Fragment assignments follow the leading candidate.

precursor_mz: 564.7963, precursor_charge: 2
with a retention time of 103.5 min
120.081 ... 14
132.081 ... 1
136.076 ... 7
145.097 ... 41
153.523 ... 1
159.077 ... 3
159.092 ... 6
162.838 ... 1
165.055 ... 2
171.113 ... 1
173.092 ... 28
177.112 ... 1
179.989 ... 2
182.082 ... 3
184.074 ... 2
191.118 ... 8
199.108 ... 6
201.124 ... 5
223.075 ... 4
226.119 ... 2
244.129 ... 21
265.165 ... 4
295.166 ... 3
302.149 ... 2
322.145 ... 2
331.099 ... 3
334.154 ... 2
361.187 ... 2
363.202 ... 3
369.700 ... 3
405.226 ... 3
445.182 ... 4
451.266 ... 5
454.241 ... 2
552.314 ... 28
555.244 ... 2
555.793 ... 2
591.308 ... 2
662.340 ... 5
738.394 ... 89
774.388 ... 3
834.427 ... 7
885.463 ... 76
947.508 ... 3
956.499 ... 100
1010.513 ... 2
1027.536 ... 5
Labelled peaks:
182.082: y1 +Y
295.166: y2 +L
451.266: y3 +R
552.314: y4 +T
738.394: y5 +W
369.700: y5++
885.463: y6 +F
956.499: y7 +A
1027.536: y8 +A
173.092: b2 +TA
244.129: b3 +A
834.427: b7
947.508: b8 +L
361.187: y5-NH3++
1010.513: y8-NH3
226.119: b3-H2O
145.097: a2
555.793: parent-H2O++
334.154: FW internal
591.308: FWTR internal
120.081: immonium F
136.076: immonium Y
159.092: immonium W
Putative IDs:
- TAAFWTRLY (prob. 99%)
Modified residues: none | Precursor mass error: +1.5 ppm | Intensity explained: 87% | Bonds covered: 8 of 8 | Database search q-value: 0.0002 | Neutral mass: 1127.578 Da | Order not shown by the fragments: none

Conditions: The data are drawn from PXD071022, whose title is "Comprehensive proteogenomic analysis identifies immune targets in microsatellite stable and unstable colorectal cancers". The sample under study is from Homo sapiens. Conditions of this sample: material: primary tumor tissue (colon); clinical group: colorectal adenocarcinoma; extract: HLA class I peptides (W6/32 immunoprecipitation). Undigested sample; no protease applied. MS used: Orbitrap Ascend.